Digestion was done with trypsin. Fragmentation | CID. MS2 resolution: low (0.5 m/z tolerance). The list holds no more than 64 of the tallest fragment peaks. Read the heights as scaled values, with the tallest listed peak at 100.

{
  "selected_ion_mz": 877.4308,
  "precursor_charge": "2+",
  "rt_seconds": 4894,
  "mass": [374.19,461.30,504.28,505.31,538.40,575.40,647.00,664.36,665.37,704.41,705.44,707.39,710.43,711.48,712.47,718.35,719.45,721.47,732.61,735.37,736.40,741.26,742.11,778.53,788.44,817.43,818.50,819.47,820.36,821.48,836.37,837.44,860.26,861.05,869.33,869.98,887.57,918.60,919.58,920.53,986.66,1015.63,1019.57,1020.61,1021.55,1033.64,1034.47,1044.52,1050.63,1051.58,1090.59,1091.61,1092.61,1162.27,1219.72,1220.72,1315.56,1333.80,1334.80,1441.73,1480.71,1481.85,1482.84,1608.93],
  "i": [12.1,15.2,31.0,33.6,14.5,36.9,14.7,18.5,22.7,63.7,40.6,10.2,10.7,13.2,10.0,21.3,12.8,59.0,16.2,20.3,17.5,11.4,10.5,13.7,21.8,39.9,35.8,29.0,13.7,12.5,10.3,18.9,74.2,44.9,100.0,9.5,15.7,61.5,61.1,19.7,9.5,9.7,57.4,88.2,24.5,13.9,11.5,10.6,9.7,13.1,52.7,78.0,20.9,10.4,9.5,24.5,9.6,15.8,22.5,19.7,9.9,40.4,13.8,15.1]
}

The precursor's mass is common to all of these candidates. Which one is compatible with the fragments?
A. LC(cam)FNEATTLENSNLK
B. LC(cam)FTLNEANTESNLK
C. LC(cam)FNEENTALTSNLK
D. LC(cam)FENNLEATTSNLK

A. Matched b and y ions: 16 for A, 5 for B, 8 for C and 10 for D.

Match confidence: 90%
Peak assignments: 374.19 is y3, 461.30 is y4, 575.40 is y5, 704.41 is y6, 817.43 is y7, 918.60 is y8, 1019.57 is y9, 1090.59 is y10, 1219.72 is y11, 1333.80 is y12, 1480.71 is y13, 664.36 is b5, 735.37 is b6, 836.37 is b7, 1050.63 is b9, 718.35 is b6-NH3, 707.39 is a6, 869.33 is p-NH3++, 719.45 is b6-NH3 isotope